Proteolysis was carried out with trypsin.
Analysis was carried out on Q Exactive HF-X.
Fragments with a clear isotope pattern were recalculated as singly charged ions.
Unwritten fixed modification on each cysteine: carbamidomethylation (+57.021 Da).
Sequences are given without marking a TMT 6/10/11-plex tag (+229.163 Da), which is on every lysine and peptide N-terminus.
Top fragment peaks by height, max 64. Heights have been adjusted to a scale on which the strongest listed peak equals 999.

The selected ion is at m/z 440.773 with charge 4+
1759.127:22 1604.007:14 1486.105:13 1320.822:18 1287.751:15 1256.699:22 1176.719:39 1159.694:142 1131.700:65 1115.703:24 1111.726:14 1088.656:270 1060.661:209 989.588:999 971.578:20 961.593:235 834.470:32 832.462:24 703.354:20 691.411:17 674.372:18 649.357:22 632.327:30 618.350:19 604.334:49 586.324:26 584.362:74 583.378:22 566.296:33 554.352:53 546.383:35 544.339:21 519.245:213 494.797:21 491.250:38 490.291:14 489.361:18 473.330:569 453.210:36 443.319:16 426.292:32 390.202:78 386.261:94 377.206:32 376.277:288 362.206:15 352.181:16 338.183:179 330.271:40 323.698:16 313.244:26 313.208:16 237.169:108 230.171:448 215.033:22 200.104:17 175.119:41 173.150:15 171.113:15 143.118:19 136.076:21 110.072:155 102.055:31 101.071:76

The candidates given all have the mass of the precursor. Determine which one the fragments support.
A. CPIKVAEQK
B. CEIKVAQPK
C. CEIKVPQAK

Select B (CEIKVAQPK).

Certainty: 0.99
What each peak is:
- y1, 376.277
- y2, 473.330
- y2^2, 237.169
- b1, 390.202
- b2, 519.245
- b3, 632.327
- b4, 989.588
- b5, 1088.656
- b6, 1159.694
- b7, 1287.751
- y3-H2O, 583.378
- y3-NH3, 584.362
- y6-NH3, 1111.726
- b4-H2O, 971.578
- a1, 362.206
- a2, 491.250
- a3, 604.334
- a4, 961.593
- a5, 1060.661
- a6, 1131.700
- int VA-CO, 143.118
- int VA, 171.113
- int AQ, 200.104
- imm. Q, 101.071
- imm. E, 102.055
- cleaved tag, 230.171